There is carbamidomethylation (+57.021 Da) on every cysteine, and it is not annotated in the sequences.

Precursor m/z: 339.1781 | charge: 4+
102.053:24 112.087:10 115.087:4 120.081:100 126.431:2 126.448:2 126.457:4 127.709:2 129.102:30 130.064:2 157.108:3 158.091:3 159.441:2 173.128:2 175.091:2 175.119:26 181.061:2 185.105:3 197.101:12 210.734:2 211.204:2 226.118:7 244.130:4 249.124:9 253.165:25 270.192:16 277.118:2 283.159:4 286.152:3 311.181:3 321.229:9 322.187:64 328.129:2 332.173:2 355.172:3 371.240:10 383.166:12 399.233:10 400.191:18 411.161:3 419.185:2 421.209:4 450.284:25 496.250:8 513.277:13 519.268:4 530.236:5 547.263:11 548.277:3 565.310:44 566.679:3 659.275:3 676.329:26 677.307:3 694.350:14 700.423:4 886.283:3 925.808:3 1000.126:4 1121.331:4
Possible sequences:
* LRENFEDKFR: 99%
Formula: C60H92N18O18; Calculated mass: 1352.6837 Da; Explained intensity: 68%; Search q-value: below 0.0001; Precursor neutral mass: 1352.683 Da; Order not fixed by the main ion series: L1-R2
Fragment matches: 175.119 is y1, 322.187 is y2, 450.284 is y3, 565.310 is y4, 283.159 is y4(2+), 694.350 is y5, 421.209 is y6(2+), 270.192 is b2, 399.233 is b3, 513.277 is b4, 157.108 is y1-18, 158.091 is y1-17, 548.277 is y4-17, 253.165 is b2-17, 496.250 is b4-17, 371.240 is a3, 244.130 is int(DK), 249.124 is int(FE-28), 277.118 is int(FE), 286.152 is int(RE), 400.191 is int(REN), 547.263 is int(RENF), 112.087 is immonium R-17, 120.081 is immonium F

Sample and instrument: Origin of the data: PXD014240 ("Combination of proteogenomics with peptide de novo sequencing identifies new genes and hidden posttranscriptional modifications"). Species: Sordaria macrospora. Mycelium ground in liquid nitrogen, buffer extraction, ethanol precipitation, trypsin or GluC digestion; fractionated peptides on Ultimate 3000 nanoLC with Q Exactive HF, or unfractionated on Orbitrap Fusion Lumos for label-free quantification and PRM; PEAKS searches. Conditions of this sample: strain: R19027 (wild type); genotype: wild type; genome: PRJNA391581; material: mycelium; time: 7 days; medium: BMM liquid medium; method: trypsin digestion, pH 8. The proteins underwent trypsin digestion.